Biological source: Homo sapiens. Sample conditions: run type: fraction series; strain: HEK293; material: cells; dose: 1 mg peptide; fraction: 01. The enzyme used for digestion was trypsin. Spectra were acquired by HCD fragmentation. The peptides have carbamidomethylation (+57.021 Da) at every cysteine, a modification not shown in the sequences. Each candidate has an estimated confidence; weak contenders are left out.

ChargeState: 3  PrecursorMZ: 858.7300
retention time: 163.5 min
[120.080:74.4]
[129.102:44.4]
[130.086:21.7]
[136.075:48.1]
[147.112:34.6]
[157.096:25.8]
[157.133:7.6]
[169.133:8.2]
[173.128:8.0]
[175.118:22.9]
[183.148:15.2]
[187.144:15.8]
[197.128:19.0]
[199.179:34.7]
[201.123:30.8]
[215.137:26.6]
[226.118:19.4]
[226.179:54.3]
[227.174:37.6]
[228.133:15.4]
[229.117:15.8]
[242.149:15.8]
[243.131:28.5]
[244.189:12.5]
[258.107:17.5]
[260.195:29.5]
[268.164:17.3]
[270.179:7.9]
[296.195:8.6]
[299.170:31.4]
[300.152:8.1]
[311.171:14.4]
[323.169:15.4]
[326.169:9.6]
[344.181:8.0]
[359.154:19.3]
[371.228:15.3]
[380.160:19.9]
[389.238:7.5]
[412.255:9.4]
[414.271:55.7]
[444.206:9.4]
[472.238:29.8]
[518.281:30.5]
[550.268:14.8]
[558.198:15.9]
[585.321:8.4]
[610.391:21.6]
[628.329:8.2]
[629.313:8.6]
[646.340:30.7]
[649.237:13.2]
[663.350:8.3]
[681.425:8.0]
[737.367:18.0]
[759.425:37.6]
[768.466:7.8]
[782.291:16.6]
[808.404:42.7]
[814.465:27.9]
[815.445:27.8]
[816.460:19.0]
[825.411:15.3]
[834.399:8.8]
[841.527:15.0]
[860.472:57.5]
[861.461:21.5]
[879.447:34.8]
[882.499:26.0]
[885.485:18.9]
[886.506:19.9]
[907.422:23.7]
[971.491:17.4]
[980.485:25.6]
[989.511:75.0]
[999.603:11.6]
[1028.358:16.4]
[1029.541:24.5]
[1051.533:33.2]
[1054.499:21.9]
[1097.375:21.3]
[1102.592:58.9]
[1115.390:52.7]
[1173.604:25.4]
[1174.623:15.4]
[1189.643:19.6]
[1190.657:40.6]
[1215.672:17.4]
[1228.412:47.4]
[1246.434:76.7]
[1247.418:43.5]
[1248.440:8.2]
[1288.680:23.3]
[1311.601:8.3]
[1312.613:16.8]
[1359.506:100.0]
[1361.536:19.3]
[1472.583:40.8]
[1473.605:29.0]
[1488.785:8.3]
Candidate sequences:
* [Gln->pyro-Glu]-QESTTDHMDSMLLLETLQEELK | near certain, 99%
Modified residues: cyclisation to pyroglutamate on the N-terminus
Precursor error: -7.6 ppm
Protein match: Small kinetochore-associated protein (KNSTRN, Q9Y448)
Location: 239-260
Measured neutral mass: 2573.168 Da
Annotated peaks: 129.102 [y1-H2O], 130.086 [y1-NH3], 147.112 [y1], 260.195 [y2], 326.169 [int. LET-H2O], 344.181 [int. LET], 371.228 [y3-H2O], 389.238 [y3], 472.238 [int. ETLQ], 518.281 [y4], 558.198 [b10^2+], 628.329 [y5-H2O], 629.313 [y5-NH3], 646.340 [y5], 759.425 [y6], 782.291 [b7], 860.472 [y7], 971.491 [y8-H2O], 989.511 [y8], 1028.358 [b9], 1097.375 [b10-H2O], 1102.592 [y9], 1115.390 [b10], 1215.672 [y10], 1228.412 [b11-H2O], 1246.434 [b11], 1359.506 [b12], 1472.583 [b13]